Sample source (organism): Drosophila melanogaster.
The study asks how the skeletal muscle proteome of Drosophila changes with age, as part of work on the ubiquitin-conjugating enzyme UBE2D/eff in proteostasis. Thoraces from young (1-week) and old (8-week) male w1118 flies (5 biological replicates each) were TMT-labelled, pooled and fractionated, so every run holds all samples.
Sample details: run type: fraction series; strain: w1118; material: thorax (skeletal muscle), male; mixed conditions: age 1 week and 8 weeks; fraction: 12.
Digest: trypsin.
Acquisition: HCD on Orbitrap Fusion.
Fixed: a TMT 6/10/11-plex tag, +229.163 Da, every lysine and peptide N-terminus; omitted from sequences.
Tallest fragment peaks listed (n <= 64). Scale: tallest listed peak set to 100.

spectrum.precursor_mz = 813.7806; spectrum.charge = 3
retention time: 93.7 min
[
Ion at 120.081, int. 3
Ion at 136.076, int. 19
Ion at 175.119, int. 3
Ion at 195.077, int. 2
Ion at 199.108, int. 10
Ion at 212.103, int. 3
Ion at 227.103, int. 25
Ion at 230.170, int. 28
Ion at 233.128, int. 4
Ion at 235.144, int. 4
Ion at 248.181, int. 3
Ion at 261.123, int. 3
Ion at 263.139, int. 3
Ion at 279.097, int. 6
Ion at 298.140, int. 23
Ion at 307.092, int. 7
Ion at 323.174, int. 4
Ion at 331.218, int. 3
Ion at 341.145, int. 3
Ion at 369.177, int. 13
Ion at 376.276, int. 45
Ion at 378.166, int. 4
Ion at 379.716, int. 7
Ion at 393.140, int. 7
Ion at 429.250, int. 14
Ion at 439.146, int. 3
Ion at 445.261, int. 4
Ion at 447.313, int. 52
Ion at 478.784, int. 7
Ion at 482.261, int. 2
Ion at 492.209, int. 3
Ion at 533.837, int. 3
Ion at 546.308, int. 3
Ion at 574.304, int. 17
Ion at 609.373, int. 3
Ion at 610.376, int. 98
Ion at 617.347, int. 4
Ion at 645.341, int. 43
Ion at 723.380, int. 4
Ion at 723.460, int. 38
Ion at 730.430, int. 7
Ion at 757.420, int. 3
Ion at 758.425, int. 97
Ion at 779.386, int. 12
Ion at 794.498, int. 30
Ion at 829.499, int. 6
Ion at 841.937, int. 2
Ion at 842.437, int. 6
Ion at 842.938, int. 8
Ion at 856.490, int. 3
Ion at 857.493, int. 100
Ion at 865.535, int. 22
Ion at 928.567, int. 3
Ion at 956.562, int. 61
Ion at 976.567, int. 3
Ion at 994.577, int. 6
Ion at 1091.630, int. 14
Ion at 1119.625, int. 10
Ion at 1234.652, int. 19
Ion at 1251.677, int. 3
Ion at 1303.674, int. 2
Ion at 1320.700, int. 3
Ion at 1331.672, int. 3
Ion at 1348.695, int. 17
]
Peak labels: 376.28 = y1 +K, 447.31 = y2 +A, 610.38 = y3 +Y, 723.46 = y4 +I, 794.50 = y5 +A, 865.54 = y6 +A, 994.58 = y7 +E, 1091.63 = y8 +P, 1320.70 = y10 +DN, 331.22 = b1 +T, 445.26 = b2 +N, 574.30 = b3 +E, 645.34 = b4 +A, 758.43 = b5 +L, 857.49 = b6 +V, 956.56 = b7 +V, 1119.63 = b8 +Y, 1234.65 = b9 +D, 1348.70 = b10 +N, 976.57 = y7-H2O, 1303.67 = y10-NH3, 1331.67 = b10-NH3, 617.35 = a4, 730.43 = a5, 829.50 = a6, 928.57 = a7, 199.11 = internal PE-CO, 212.10 = internal NP, 227.10 = internal PE, 235.14 = internal VY-CO, 263.14 = internal VY, 279.10 = internal YD, 298.14 = internal PEA, 341.15 = internal NPE, 369.18 = internal PEAA, 378.17 = internal VYD, 393.14 = internal YDN, 482.26 = internal PEAAI, 492.21 = internal VYDN, 136.08 = Imm-Y, 230.17 = tag ion
Sequence: TNEALVVYDNPEAAIYAK 0.99
Mods: only the fixed ones
Molecular formula: C105[13C]8H177N23[15N]2O34
Calculated monoisotopic mass: 2438.3099 Da
Protein's organism: Drosophila melanogaster
Measured neutral mass: 2438.320 Da
Order not fixed by the main ion series: none